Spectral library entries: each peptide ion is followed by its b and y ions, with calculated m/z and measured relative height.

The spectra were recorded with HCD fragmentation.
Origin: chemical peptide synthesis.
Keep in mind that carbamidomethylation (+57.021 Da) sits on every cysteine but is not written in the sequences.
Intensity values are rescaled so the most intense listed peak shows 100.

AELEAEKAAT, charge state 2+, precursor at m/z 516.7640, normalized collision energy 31
120.0655 ... 25 = y1
191.1026 ... 5 = y2
201.0870 ... 100 = b2
314.1711 ... 26 = b3
390.2347 ... 20 = y4
416.7242 ... 6 = y8(2+)
443.2137 ... 12 = b4
514.2507 ... 3 = b5
519.2773 ... 15 = y5
590.3144 ... 56 = y6
643.2933 ... 3 = b6
719.3570 ... 38 = y7
771.3883 ... 3 = b7
832.4411 ... 24 = y8
842.4254 ... 11 = b8
913.4625 ... 7 = b9

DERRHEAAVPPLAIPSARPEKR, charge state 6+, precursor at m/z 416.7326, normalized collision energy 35
175.1190 ... 35 = y1
298.8107 ... 2 = b7(3+)
303.2139 ... 26 = y2
314.1823 ... 29 = y8(3+)
322.4898 ... 1 = b8(3+)
347.6726 ... 3 = b5(2+)
355.5126 ... 2 = b9(3+)
378.7274 ... 5 = y6(2+)
387.8635 ... 2 = b10(3+)
412.1939 ... 11 = b6(2+)
413.2507 ... 2 = y11(3+)
422.2434 ... 26 = y7(2+)
445.6016 ... 8 = y12(3+)
447.7125 ... 20 = b7(2+)
470.7698 ... 100 = y8(2+)
477.9525 ... 5 = y13(3+)
483.2310 ... 71 = b8(2+)
527.3118 ... 7 = y9(2+)
529.3093 ... 5 = y4
532.7653 ... 98 = b9(2+)
562.8304 ... 22 = y10(2+)
581.2916 ... 2 = b10(2+)
619.3724 ... 12 = y11(2+)
629.8180 ... 2 = b11(2+)
667.8988 ... 4 = y12(2+)
686.3600 ... 7 = b12(2+)
721.8786 ... 1 = b13(2+)

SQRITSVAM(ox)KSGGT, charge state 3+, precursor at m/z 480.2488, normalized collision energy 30
120.0655 ... 23 = y1
177.0870 ... 4 = y2
186.6031 ... 2 = b3(2+)
216.0979 ... 6 = b2
293.6690 ... 7 = b5(2+)
298.6391 ... 5 = y6(2+)
321.1405 ... 3 = y4
334.1576 ... 25 = y7(2+)
337.1850 ... 8 = b6(2+)
372.1990 ... 8 = b3
383.6918 ... 5 = y8(2+)
386.7192 ... 5 = b7(2+)
422.2378 ... 4 = b8(2+)
449.2354 ... 38 = y5
485.2831 ... 14 = b4
586.3307 ... 22 = b5
596.2708 ... 47 = y6
603.3190 ... 32 = b11(2+)
612.3243 ... 10 = y12(2+)
667.3079 ... 100 = y7
673.3628 ... 91 = b6
676.3536 ... 4 = y13(2+)
766.3763 ... 7 = y8
772.4312 ... 41 = b7
843.4683 ... 9 = b8
853.4084 ... 6 = y9

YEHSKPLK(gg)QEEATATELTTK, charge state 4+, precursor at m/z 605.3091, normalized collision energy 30
147.1128 ... 9 = y1
248.1605 ... 17 = y2
293.1132 ... 12 = b2
346.6949 ... 13 = y6(2+)
349.2082 ... 23 = y3
382.2134 ... 3 = y7(2+)
428.2216 ... 5 = b7(2+)
430.1721 ... 18 = b3
432.7373 ... 3 = y8(2+)
452.2299 ... 2 = b10(3+)
462.2922 ... 37 = y4
495.2440 ... 8 = b11(3+)
517.2042 ... 6 = b4
518.9231 ... 10 = b12(3+)
549.2905 ... 3 = b8(2+)
552.6057 ... 10 = b13(3+)
576.2847 ... 6 = b14(3+)
591.3348 ... 44 = y5
597.2985 ... 6 = y11(2+)
613.3198 ... 10 = b9(2+)
645.2991 ... 13 = b5
677.8411 ... 11 = b10(2+)
692.3825 ... 100 = y6
724.3587 ... 5 = b18(3+)
742.3519 ... 33 = b6
763.4196 ... 64 = y7
777.8810 ... 39 = b12(2+)
828.4048 ... 18 = b13(2+)
855.4359 ... 12 = b7
863.9234 ... 10 = b14(2+)
864.4673 ... 37 = y8
914.4472 ... 3 = b15(2+)
935.5044 ... 11 = y9
1097.5739 ... 3 = b8

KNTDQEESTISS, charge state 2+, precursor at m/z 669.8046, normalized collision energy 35
106.0499 ... 27 = y1
193.0819 ... 100 = y2
306.1660 ... 8 = y3
358.6641 ... 7 = b6(2+)
423.1854 ... 12 = b7(2+)
587.2784 ... 9 = b5
617.2833 ... 16 = b11(2+)
716.3210 ... 23 = b6
845.3635 ... 29 = b7
932.3956 ... 14 = b8
1033.4432 ... 53 = b9
1146.5273 ... 21 = b10

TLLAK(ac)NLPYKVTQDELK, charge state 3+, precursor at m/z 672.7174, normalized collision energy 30
147.1128 ... 9 = y1
215.1390 ... 78 = b2
260.1969 ... 13 = y2
328.2231 ... 12 = b3
389.2395 ... 7 = y3
399.2602 ... 3 = b4
480.7717 ... 3 = y8(2+)
504.2664 ... 3 = y4
562.3033 ... 1 = y9(2+)
610.8297 ... 18 = y10(2+)
632.3250 ... 3 = y5
667.3718 ... 7 = y11(2+)
724.3932 ... 14 = y12(2+)
733.3727 ... 12 = y6
796.4927 ... 2 = b7
809.4460 ... 34 = y13(2+)
814.4564 ... 2 = b14(2+)
832.4411 ... 11 = y7
844.9645 ... 79 = y14(2+)
901.5065 ... 100 = y15(2+)
958.0486 ... 2 = y16(2+)
960.5360 ... 4 = y8
1123.5994 ... 2 = y9
1220.6521 ... 28 = y10
1333.7362 ... 3 = y11
1447.7792 ... 3 = y12

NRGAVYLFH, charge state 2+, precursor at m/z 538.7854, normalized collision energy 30
156.0768 ... 100 = y1
271.1513 ... 3 = b2
303.1452 ... 30 = y2
331.1745 ... 2 = b6(2+)
387.7165 ... 3 = b7(2+)
416.2292 ... 4 = y3
498.2783 ... 7 = b5
579.2925 ... 2 = y4
661.3416 ... 19 = b6
678.3610 ... 1 = y5
774.4257 ... 41 = b7
806.4196 ... 3 = y7
921.4941 ... 58 = b8

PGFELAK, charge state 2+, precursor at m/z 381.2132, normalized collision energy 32
147.1128 ... 83 = y1
155.0815 ... 75 = b2
218.1499 ... 83 = y2
302.1499 ... 9 = b3
331.2340 ... 58 = y3
431.1925 ... 14 = b4
460.2766 ... 42 = y4
607.3450 ... 100 = y5
664.3665 ... 10 = y6

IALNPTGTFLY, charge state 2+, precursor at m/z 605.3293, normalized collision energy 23
182.0812 ... 100 = y1
185.1284 ... 7 = b2
295.1652 ... 33 = y2
298.2125 ... 7 = b3
412.2554 ... 20 = b4
600.3028 ... 4 = y5
610.3559 ... 5 = b6
768.4250 ... 13 = b8
798.4033 ... 25 = y7
912.4462 ... 3 = y8
915.4935 ... 83 = b9
1028.5775 ... 67 = b10

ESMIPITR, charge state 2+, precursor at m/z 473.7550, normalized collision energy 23
217.0819 ... 3 = b2
243.6554 ... 10 = y4(2+)
276.1666 ... 1 = y2
300.1974 ... 2 = y5(2+)
348.1224 ... 9 = b3
461.2065 ... 4 = b4
486.3035 ... 100 = y4
599.3875 ... 7 = y5
730.4280 ... 7 = y6
817.4600 ... 1 = y7

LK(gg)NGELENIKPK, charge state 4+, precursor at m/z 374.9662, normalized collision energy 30
147.1128 ... 19 = y1
178.6183 ... 3 = b2(2+)
235.6397 ... 2 = b3(2+)
243.1759 ... 2 = y4(2+)
244.1656 ... 100 = y2
300.1974 ... 8 = y5(2+)
364.7187 ... 15 = y6(2+)
372.2605 ... 52 = y3
421.2607 ... 34 = y7(2+)
470.2722 ... 12 = b3
485.3446 ... 22 = y4
485.7820 ... 4 = y8(2+)
514.2928 ... 10 = y9(2+)
527.2936 ... 2 = b4
563.2986 ... 5 = b9(2+)
571.3142 ... 6 = y10(2+)
599.3875 ... 56 = y5
656.3362 ... 7 = b5
728.4301 ... 43 = y6
841.5142 ... 11 = y7
970.5568 ... 2 = y8
1027.5782 ... 2 = y9